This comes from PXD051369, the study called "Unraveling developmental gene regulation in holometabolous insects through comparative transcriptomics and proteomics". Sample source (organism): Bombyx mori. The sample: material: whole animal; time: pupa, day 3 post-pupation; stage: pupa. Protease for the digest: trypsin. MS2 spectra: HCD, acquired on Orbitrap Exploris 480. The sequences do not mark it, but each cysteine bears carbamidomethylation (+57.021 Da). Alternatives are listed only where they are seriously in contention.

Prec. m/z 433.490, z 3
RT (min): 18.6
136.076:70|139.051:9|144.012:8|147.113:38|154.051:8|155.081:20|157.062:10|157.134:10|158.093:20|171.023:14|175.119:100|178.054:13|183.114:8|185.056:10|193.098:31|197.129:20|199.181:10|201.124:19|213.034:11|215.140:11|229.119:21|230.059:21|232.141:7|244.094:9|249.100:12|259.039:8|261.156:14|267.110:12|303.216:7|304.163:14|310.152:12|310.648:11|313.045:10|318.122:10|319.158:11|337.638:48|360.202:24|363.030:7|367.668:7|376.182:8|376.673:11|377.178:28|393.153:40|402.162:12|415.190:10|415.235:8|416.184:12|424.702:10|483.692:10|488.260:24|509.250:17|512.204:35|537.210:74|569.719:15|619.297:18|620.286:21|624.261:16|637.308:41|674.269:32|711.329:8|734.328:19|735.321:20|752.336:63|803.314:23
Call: CDGYEHCSDR
Conf.: 99%
Competing matches: none close
Mods: only the fixed ones | Calculated mass: 1297.4452 Da | Cleavages seen: 8 of 9
Fragment ions: 136.076 -> immonium Y, 158.093 -> y1-NH3, 175.119 -> y1, 337.638 -> y5 2+, 377.178 -> y3, 393.153 -> y6-H2O 2+, 402.162 -> y6 2+, 483.692 -> y7 2+, 512.204 -> y8 2+, 537.210 -> y4, 569.719 -> y9 2+, 674.269 -> y5, 803.314 -> y6